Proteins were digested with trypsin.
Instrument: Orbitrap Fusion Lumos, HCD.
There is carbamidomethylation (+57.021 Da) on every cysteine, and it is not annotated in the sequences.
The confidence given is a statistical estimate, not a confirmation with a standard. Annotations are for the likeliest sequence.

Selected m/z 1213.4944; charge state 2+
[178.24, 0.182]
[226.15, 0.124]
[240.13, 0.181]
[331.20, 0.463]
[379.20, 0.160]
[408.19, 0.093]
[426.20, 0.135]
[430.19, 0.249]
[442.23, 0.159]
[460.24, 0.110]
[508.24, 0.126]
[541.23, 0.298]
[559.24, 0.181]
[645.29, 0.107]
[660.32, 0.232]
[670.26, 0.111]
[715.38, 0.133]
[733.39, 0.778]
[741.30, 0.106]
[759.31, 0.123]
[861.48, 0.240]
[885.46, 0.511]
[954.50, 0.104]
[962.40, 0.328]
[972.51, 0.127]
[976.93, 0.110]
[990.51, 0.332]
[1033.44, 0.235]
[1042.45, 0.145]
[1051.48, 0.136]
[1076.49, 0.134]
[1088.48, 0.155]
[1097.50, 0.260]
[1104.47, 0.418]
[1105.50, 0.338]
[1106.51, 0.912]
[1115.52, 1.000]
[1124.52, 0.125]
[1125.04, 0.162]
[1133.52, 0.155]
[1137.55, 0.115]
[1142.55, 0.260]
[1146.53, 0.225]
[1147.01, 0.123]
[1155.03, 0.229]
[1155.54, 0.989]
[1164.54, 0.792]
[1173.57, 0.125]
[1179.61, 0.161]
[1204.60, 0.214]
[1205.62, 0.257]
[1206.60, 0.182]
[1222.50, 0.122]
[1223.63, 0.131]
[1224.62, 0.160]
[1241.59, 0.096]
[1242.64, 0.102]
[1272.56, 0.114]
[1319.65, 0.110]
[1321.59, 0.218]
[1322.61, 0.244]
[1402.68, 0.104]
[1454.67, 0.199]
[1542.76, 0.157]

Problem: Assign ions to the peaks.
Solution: 379.20 [y3] | 508.24 [y4] | 733.39 [y6] | 861.48 [y7] | 990.51 [y8] | 1204.60 [y10] | 1319.65 [y11] | 660.32 [y11^2+] | 559.24 [b5] | 759.31 [b7] | 715.38 [y6-18] | 972.51 [y8-18] | 1402.68 [y12-98] | 426.20 [b4-18] | 541.23 [b5-18] | 670.26 [b6-18] | 741.30 [b7-18] | 430.19 [int(GKED)]

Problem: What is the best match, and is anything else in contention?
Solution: EGKEDEAS[+79.9663]T[+79.9663]DVDEKPKETMK [0.99]

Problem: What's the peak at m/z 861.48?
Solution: You are looking at y7 at m/z 861.48, which corresponds to the last 7 residues (KPKETMK), charge 1+.

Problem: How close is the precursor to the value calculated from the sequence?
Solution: Theoretical m/z = 1213.4895, thus error = +4.0 ppm.